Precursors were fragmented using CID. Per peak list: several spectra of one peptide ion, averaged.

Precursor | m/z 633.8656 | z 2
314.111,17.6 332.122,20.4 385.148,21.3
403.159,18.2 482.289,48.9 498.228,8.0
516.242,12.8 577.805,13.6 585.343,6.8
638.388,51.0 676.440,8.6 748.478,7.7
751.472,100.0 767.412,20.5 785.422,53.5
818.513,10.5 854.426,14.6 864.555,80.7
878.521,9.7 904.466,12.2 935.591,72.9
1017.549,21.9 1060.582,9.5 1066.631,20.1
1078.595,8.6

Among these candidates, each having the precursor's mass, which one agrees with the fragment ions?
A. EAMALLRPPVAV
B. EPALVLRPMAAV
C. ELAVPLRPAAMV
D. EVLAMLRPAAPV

A, that is, EAMALLRPPVAV. Series b and y, matched ions: 11 for A, 1 for B, 0 for C and 0 for D.

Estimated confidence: secure, 99%
Fragment matches:
- 314.111: b(3)-H2O
- 332.122: b(3)
- 385.148: b(4)-H2O
- 403.159: b(4)
- 482.289: y(5)
- 498.228: b(5)-H2O
- 516.242: b(5)
- 638.388: y(6)
- 751.472: y(7)
- 767.412: b(7)-H2O
- 785.422: b(7)
- 864.555: y(8)
- 935.591: y(9)
- 1060.582: b(10)-H2O
- 1066.631: y(10)
- 1078.595: b(10)